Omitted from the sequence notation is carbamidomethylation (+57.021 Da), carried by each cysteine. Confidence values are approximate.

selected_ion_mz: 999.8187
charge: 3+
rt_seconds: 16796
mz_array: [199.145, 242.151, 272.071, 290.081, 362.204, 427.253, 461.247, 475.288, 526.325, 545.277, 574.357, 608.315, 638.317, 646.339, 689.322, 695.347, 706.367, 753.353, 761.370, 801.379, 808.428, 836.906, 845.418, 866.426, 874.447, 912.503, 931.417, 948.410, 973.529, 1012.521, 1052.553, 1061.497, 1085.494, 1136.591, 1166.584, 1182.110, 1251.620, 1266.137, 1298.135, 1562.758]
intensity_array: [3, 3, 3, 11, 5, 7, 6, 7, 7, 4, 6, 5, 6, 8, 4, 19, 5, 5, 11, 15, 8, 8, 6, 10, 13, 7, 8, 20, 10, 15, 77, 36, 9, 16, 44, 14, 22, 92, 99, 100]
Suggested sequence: ECIPASGM[Oxidation]LEVELEKENPFLSFSQAR, probability 0.90
Formula: C130H205N33O44S2
Cleavages seen: 7 of 25
Protein match: Glycerol-3-phosphate dehydrogenase (BN1205_049240, B9QNV3)
Position in protein: 512-537
Species: Toxoplasma gondii
Residues whose order the peaks leave open: E1-C2, P4-N17, P18-F19, S23-R26
Interpreted peaks: 272.071 b2-18, 290.081 b2, 461.247 y4, 608.315 y5, 695.347 y6, 808.428 y7, 1052.553 y9, 1266.137 y23-64^2+, 1298.135 y23^2+

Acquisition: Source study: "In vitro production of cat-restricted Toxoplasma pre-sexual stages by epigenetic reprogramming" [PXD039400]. Species in the dataset: Homo sapiens and Toxoplasma gondii RH. The proteins had been digested by trypsin. Measured on Q Exactive HF.